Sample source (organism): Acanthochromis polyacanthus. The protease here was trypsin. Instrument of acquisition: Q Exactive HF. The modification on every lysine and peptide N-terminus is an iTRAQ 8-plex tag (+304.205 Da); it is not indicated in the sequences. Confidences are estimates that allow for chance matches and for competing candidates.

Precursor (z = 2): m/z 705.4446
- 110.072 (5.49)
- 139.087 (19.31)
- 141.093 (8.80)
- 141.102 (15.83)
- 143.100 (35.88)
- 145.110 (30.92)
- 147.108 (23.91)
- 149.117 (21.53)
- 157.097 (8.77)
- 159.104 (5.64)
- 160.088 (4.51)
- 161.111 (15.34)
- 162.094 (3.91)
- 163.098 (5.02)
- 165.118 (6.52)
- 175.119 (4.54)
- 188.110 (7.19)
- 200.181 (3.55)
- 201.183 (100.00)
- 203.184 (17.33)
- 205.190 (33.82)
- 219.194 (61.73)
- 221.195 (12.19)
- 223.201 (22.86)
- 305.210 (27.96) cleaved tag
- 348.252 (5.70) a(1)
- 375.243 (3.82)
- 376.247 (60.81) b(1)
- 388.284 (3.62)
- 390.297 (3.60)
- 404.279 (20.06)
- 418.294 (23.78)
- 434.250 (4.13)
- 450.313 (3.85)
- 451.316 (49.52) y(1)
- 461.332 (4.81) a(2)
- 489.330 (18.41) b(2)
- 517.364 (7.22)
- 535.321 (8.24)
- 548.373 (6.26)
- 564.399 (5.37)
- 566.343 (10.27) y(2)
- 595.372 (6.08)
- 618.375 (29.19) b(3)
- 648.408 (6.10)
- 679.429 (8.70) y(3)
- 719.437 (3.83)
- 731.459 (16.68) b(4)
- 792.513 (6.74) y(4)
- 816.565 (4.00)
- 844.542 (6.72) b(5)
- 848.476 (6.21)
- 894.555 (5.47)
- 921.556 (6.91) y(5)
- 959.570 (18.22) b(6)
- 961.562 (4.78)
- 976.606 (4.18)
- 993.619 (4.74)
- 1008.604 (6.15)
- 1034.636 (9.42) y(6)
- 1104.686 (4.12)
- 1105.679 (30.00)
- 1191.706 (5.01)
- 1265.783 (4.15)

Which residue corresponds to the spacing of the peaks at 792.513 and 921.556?
The spacing comes out at 129.043. That corresponds to glutamate (E), residue mass 129.043.

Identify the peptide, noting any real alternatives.
AIELLDK (fairly confident, 95%)

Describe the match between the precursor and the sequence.
The mass error is -0.3 ppm, as the calculated m/z is 705.4448.